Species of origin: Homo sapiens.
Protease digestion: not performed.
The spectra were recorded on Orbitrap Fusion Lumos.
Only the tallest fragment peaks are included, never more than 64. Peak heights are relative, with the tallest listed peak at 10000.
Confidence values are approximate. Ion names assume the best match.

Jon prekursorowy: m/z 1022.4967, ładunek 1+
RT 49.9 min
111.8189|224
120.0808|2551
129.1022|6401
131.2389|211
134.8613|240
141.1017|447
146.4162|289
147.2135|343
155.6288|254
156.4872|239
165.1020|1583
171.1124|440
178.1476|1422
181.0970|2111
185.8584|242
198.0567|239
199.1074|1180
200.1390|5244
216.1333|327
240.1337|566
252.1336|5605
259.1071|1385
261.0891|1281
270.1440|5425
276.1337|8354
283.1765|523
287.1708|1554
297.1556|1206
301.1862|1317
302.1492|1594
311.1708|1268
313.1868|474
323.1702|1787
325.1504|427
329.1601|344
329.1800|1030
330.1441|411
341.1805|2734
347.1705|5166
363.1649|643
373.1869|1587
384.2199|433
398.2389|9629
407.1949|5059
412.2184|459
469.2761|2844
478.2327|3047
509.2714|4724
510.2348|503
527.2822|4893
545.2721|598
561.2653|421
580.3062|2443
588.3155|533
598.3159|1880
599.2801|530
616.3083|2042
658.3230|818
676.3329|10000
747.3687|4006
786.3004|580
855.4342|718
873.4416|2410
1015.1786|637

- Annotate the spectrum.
  imm. F (120.0808) | internal APT-H2O (252.1336) | y2-H2O (261.0891) | internal APT (270.1440) | b2 (276.1337) | internal TAK-H2O (283.1765) | internal QAP (297.1556) | internal TAK (301.1862) | internal AKE-H2O (311.1708) | internal AKE (329.1800) | internal APTA (341.1805) | b3 (347.1705) | internal PTAK (398.2389) | y3 (407.1949) | y4 (478.2327) | internal PTAKE (527.2822) | b5 (545.2721) | y5-H2O (561.2653) | a6 (588.3155) | b6-NH3 (599.2801) | b6 (616.3083) | y6-H2O (658.3230) | y6 (676.3329) | y7 (747.3687) | b8-H2O (855.4342) | b8 (873.4416)

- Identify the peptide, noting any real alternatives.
  FQAPTAKEM
Match probability: 99%

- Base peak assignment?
  Assignment for m/z 676.3329: y6, i.e. the last 6 residues (PTAKEM), charge 1+.